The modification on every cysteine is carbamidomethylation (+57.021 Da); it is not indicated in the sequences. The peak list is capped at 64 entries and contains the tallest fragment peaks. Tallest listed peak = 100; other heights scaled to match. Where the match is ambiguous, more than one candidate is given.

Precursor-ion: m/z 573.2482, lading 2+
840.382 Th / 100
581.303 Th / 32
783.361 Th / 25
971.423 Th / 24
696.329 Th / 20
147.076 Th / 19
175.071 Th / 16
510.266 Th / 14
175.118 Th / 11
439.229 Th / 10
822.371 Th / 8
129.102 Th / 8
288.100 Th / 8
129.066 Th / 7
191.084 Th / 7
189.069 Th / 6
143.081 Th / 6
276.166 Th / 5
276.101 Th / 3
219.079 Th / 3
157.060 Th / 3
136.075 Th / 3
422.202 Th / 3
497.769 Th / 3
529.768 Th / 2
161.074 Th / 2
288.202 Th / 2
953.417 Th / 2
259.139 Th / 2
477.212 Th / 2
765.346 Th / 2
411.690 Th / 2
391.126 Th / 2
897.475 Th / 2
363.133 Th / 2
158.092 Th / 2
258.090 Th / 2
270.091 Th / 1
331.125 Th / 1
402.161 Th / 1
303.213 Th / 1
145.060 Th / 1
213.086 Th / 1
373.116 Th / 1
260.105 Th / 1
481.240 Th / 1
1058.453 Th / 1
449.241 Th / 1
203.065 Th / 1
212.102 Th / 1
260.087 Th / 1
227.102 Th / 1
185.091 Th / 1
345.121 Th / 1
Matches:
#1 SSMGSN[+0.9840]AAYTR [near certain]
Formula: C45H72N14O19S
Precursor mass error: -0.0 ppm
Cleavages seen: 10 of 10
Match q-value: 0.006
Measured neutral mass: 1144.482 Da
Order not fixed by the main ion series: none
Peak annotations:
- 136.075: Y immonium
- 143.081: AA internal
- 145.060: GS internal
- 147.076: a2
- 157.060: b2-H2O
- 158.092: y1-NH3
- 161.074: MG-CO internal
- 175.071: b2
- 175.118: y1
- 189.069: MG internal
- 191.084: SM-CO internal
- 203.065: SN[+0.9840] internal
- 219.079: SM internal
- 258.090: SMG-H2O internal
- 259.139: y2-NH3
- 260.087: GSN[+0.9840] internal
- 276.101: SMG internal
- 276.166: y2
- 288.100: b3-H2O
- 331.125: GSN[+0.9840]A internal
- 345.121: b4-H2O
- 363.133: b4
- 391.126: MGSN[+0.9840] internal
- 411.690: y8-H2O++
- 422.202: y3-NH3
- 439.229: y3
- 477.212: y9-H2O++
- 510.266: y4
- 581.303: y5
- 696.329: y6
- 765.346: y7-H2O
- 783.361: y7
- 822.371: y8-H2O
- 840.382: y8
- 953.417: y9-H2O
- 971.423: y9
- 1058.453: y10

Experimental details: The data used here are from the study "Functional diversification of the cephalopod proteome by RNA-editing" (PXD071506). Species in the dataset: Homo sapiens and Doryteuthis pealeii. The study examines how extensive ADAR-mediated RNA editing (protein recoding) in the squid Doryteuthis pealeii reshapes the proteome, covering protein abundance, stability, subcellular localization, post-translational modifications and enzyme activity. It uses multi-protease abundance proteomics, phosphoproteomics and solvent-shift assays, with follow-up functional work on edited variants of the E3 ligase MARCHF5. Protein digestion was performed with trypsin. MS2 spectra: HCD, acquired on Orbitrap Exploris 480.